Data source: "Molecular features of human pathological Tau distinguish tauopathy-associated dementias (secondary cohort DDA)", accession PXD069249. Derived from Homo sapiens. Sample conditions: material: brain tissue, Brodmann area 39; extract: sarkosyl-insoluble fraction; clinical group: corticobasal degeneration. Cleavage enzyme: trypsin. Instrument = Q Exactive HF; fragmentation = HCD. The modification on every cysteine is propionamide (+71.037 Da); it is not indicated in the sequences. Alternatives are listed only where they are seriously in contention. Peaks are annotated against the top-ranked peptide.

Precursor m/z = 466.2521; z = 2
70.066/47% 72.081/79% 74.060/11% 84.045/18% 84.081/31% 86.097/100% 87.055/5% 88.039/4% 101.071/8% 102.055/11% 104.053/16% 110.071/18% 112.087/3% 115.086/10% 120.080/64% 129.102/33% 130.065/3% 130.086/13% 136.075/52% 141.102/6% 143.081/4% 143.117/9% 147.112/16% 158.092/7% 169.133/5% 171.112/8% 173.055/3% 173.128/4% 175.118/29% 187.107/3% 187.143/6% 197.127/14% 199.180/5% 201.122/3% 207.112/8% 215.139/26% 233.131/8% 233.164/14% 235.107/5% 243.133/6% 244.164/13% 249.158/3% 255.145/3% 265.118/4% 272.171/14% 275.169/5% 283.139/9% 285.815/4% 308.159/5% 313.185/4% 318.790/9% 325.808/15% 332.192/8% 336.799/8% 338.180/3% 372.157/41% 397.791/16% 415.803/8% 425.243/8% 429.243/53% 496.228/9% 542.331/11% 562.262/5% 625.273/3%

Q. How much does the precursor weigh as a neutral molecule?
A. Neutral mass: 930.490 Da; formula: (m/z − 1.00728) × 2.

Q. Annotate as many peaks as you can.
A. 147.112 -> y1 +K | 275.169 -> y3 +GA | 332.192 -> y4 +G | 429.243 -> y5 +P | 542.331 -> y6 +I | 243.133 -> b2 +EL | 129.102 -> y1-H2O | 130.086 -> y1-NH3 | 201.122 -> y2-NH3 | 372.157 -> b3-H2O | 102.055 -> a1 | 215.139 -> a2 | 283.139 -> internal PGGA | 70.066 -> Imm-P | 84.045 -> Imm-E-H2O | 84.081 -> Imm-K-NH3 | 86.097 -> Imm-L/I | 104.053 -> Imm-M

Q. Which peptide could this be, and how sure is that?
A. ELM[Oxidation]IPGGAK (confidence 0.90)